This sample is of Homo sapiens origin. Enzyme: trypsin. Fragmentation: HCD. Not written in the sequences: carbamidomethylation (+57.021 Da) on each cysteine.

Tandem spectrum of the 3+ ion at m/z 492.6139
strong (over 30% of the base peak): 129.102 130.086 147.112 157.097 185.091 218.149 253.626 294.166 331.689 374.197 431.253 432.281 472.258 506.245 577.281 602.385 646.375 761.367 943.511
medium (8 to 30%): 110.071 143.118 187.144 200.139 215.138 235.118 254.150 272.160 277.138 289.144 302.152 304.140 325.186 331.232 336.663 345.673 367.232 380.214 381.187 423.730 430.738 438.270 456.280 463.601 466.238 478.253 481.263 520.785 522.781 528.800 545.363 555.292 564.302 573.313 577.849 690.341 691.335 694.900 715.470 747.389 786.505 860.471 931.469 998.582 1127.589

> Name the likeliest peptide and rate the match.
SPHRPN(+0.98)AIGLTLAK
Estimated confidence: 99%

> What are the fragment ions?
147.112 [y1], 218.149 [y2], 331.232 [y3], 432.281 [y4], 545.363 [y5], 602.385 [y6], 715.470 [y7], 786.505 [y8], 998.582 [y10], 577.849 [y11^2], 646.375 [y12^2], 431.253 [y12^3], 694.900 [y13^2], 463.601 [y13^3], 185.091 [b2], 478.253 [b4], 345.673 [b6^2], 761.367 [b7], 381.187 [b7^2], 931.469 [b9], 466.238 [b9^2], 522.781 [b10^2], 573.313 [b11^2], 129.102 [y1-H2O], 130.086 [y1-NH3], 200.139 [y2-H2O], 304.140 [b3-H2O], 336.663 [b6-H2O^2], 1127.589 [b11-H2O], 564.302 [b11-H2O^2], 157.097 [a2], 187.144 [internal LT-CO], 215.138 [internal LT], 235.118 [internal PH], 254.150 [internal GLT-H2O], 272.160 [internal GLT], 294.166 [internal HR], 506.245 [internal HRPN(+0.98)], 110.071 [imm H]